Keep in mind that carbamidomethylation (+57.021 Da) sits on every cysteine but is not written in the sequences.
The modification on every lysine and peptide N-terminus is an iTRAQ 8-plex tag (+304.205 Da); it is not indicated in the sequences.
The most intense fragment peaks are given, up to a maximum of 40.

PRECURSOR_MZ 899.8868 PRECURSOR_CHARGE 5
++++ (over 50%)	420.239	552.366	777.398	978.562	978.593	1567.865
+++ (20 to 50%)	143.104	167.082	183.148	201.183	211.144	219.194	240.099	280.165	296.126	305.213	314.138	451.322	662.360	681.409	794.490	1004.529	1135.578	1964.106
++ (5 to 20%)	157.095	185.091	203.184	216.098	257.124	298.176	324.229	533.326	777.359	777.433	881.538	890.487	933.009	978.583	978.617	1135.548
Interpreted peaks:
* 451.322 = y1
* 552.366 = y2
* 681.409 = y3
* 794.490 = y4
* 881.538 = y5
* 978.583 = y6
* 420.239 = b1
* 533.326 = b2
* 662.360 = b3
* 777.398 = b4
* 890.487 = b5
* 1004.529 = b7
* 1135.548 = b8
* 1567.865 = b9
* 933.009 = b12 2+
* 1964.106 = b13
* 167.082 = int(PS-H2O)
* 183.148 = int(PL-CO)
* 185.091 = int(PS)
* 211.144 = int(PL)
* 216.098 = int(SQ)
* 257.124 = int(QQ)
* 280.165 = int(PTV-H2O)
* 296.126 = int(PSE-H2O)
* 298.176 = int(PTV)
* 314.138 = int(PSE)
* 324.229 = int(PLL)
* 305.213 = whole tag
Top hit: DLEDLGGMKPTVVTSSGNPSEPLLSQQQPSLETK
Match confidence: 90%
PTMs: only the fixed ones | Formula: C173[13C]21H324N49[15N]3O66S | Mass error: +1.0 ppm | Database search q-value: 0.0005 | Organism: Felis catus | Neutral mass: 4494.398 Da

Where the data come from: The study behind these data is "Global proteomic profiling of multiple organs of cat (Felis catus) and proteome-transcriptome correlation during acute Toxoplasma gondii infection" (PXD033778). Organism of origin: Felis catus. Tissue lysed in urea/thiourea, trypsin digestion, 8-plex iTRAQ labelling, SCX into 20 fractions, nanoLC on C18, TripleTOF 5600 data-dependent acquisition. Sample conditions: time: 7 days post-infection. Enzyme used for proteolysis: trypsin. Acquisition was done on TripleTOF 5600.